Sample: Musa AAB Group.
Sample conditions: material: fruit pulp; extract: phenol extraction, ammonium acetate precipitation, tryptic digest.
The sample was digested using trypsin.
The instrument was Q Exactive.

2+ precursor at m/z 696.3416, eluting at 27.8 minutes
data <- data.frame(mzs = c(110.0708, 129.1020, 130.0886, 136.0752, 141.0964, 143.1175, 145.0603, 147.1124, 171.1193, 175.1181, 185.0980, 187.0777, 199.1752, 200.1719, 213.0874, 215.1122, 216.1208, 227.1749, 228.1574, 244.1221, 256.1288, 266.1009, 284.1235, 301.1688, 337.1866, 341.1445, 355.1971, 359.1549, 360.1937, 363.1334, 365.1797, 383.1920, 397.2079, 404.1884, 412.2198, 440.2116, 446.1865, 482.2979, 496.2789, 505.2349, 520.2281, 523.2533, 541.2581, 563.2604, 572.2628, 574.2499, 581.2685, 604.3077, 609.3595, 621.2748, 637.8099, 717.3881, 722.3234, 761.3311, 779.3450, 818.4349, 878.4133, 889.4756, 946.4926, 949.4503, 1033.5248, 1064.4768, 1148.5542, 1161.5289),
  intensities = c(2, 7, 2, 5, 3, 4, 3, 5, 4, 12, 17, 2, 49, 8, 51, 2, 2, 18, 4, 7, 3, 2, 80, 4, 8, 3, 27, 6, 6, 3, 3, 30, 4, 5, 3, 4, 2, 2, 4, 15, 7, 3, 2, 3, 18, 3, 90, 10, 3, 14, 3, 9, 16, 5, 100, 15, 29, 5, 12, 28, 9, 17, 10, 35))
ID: SGVDSGATLVTGGDR
Assignment confidence: 90%
Runners-up: none
Chemical formula: C55H94N18O24 | Theoretical neutral mass: 1390.6688 Da | Intensity explained: 14% | Bond coverage: 11 of 14 | Residues the ladder does not order: S1-G2, G12-D14
Interpreted peaks: [(145.0603, "b(2)"), (175.1181, "y(1)"), (341.1445, "b(4)-H2O"), (359.1549, "b(4)"), (404.1884, "y(4)"), (446.1865, "b(5)"), (505.2349, "y(5)"), (574.2499, "b(7)"), (604.3077, "y(6)"), (717.3881, "y(7)"), (818.4349, "y(8)"), (889.4756, "y(9)"), (946.4926, "y(10)"), (1033.5248, "y(11)"), (1148.5542, "y(12)")]